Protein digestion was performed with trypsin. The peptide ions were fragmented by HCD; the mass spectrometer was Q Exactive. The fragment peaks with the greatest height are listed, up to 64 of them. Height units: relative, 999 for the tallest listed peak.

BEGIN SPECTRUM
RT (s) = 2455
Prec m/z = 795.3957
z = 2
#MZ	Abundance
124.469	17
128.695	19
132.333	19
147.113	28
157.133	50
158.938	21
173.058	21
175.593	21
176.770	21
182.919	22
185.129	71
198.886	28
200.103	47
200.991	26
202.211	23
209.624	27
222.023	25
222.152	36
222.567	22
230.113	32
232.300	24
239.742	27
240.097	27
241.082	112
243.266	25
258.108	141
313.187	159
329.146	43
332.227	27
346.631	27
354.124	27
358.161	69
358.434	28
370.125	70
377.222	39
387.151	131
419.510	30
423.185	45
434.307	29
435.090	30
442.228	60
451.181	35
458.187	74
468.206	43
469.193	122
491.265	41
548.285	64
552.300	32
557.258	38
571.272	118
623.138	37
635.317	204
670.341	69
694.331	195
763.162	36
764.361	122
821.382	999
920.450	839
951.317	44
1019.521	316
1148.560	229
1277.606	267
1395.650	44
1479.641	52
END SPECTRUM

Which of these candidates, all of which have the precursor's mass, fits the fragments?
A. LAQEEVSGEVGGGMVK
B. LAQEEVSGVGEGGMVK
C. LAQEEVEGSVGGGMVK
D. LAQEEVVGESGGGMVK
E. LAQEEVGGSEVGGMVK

Chosen: D (LAQEEVVGESGGGMVK).

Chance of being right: 99%
Peak identities:
y1	147.113
a2	157.133
b2	185.129
internal AQ	200.103
internal QE-CO	230.113
internal QE-H2O	240.097
internal QE	258.108
b3	313.187
internal AQE	329.146
internal EEV	358.161
y3	377.222
internal QEE	387.151
b4	442.228
internal AQEE	458.187
y5	491.265
y6	548.285
b5	571.272
y7	635.317
b6	670.341
y14-H2O++	694.331
y8	764.361
y9	821.382
y10	920.450
y11	1019.521
y12	1148.560
y13	1277.606